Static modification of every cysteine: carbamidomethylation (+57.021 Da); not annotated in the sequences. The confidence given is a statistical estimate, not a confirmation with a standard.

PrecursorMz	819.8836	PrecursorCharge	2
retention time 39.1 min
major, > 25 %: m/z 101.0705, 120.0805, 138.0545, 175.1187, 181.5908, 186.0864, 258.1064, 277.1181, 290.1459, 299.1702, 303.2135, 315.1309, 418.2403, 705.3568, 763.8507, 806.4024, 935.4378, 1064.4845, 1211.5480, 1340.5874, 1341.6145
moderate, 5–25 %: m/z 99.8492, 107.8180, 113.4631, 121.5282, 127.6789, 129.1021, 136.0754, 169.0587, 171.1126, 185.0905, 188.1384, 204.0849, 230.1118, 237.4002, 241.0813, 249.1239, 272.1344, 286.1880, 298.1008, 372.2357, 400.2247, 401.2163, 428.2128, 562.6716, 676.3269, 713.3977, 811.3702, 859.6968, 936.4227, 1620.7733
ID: LGQEFEETTADN(+0.98)RK
Probability correct: 99%
Modified residues: deamidation on N12
Elemental formula: C68H107N19O28
Monoisotopic mass: 1637.7533 Da
Error: -0.4 ppm
Bond coverage: 9 of 13
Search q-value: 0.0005
Protein: Myelin P2 protein (PMP2, P02689)
Organism: Homo sapiens
Precursor neutral mass: 1637.753 Da
Residues the ladder does not order: L1-G2, T9-D11, R13-K14
Peak labels:
303.21	y2 +RK
418.24	y3 +N(+0.98)
705.36	y6 +TAD
806.40	y7 +T
935.44	y8 +E
1064.48	y9 +E
1211.55	y10 +F
1340.59	y11 +E
171.11	b2 +LG
299.17	b3 +Q
428.21	b4 +E
129.10	y1-H2O
286.19	y2-NH3
401.22	y3-NH3
811.37	parent-NH3²⁺
186.09	int(GQ)
230.11	int(QE-CO)
249.12	int(EF-CO)
258.11	int(QE)
272.13	int(N(+0.98)R)
277.12	int(EF)
315.13	int(GQE)
101.07	Imm-Q
120.08	Imm-F

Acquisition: This one is from Homo sapiens. Proteins were proteolysed with trypsin. Instrument used: Orbitrap Eclipse. Fragmentation used: HCD.